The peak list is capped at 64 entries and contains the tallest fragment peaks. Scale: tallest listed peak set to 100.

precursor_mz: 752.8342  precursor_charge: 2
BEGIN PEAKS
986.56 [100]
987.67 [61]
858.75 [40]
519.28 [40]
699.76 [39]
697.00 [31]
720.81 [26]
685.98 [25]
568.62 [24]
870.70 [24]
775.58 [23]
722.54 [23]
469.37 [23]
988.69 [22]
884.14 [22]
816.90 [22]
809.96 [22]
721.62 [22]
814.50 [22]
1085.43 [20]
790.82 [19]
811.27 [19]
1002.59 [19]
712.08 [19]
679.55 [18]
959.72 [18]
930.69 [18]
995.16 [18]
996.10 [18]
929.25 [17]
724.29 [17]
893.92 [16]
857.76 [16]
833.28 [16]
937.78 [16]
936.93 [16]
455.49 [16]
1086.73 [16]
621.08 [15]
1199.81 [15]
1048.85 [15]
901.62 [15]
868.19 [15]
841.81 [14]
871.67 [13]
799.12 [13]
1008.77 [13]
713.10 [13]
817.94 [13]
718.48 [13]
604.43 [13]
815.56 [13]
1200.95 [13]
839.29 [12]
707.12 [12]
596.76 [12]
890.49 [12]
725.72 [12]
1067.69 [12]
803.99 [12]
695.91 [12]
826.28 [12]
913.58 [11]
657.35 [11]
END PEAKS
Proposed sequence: M[Oxidation]ASNVGDMDVFFR
Probability: 99%
Elemental formula: C64H97N17O21S2; Precursor mass error: +3.5 ppm; Matched intensity: 22%; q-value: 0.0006; Source protein: Methylmalonyl Co-A mutase-associated GTPase MeaB (meaB, A0A558G8S4); Taxon: Haloferax volcanii; Stretches of unproven order: A2-V5, G6-D7, M8-V10, F11-R13
Interpreted peaks: {"y8": 986.56, "y8 isotope": 987.67, "b5": 519.28, "y3": 469.37, "y6": 814.50, "y12^2": 679.55, "y6 isotope": 815.56}

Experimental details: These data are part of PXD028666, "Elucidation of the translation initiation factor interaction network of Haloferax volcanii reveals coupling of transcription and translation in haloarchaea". Source organism: Haloferax volcanii. Sample details: material: cytoplasmic extract, nickel affinity eluate; extract: His6-tag co-affinity isolation, tryptic digest. The digestion used trypsin. Which instrument and fragmentation? LTQ Orbitrap Velos and CID. Fragment masses are of low resolution, good to about 0.5 m/z.